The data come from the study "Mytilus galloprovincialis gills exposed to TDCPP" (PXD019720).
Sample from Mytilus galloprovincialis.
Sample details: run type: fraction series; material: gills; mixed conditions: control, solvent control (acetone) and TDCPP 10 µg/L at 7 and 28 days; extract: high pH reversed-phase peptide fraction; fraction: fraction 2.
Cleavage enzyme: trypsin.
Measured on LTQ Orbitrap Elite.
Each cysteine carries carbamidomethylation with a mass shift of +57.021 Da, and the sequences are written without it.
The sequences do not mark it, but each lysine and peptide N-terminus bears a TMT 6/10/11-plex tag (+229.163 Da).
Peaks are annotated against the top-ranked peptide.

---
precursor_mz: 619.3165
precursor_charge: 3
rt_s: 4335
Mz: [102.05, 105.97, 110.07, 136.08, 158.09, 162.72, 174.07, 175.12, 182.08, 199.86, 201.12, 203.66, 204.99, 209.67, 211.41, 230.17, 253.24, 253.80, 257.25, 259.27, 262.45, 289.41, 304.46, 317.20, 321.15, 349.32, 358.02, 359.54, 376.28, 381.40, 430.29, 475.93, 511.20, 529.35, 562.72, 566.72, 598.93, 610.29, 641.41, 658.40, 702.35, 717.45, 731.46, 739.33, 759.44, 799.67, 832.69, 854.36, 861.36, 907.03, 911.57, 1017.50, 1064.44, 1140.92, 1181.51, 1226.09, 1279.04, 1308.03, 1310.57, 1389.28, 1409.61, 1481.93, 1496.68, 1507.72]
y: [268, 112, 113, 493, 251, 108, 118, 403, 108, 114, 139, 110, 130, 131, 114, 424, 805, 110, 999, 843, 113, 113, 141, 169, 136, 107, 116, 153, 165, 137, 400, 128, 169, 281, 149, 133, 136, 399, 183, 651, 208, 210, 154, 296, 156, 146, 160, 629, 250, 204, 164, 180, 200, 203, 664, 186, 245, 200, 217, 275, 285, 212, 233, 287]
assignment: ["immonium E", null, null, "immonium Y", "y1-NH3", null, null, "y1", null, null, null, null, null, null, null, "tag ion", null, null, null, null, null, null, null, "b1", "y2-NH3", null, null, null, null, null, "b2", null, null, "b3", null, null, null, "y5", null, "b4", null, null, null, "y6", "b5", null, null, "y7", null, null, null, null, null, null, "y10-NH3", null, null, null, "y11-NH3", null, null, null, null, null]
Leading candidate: SIVETSRDEASNYR
Est. probability: 99%
Runners-up: nothing close
Mass error: +0.1 ppm
Explained intensity: 37%
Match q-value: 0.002
From protein: Proteasome subunit alpha type (MGAL_10B021000, A0A8B6CYK1)
Position in protein: 87-100
Organism: Mytilus galloprovincialis
Measured neutral mass: 1854.928 Da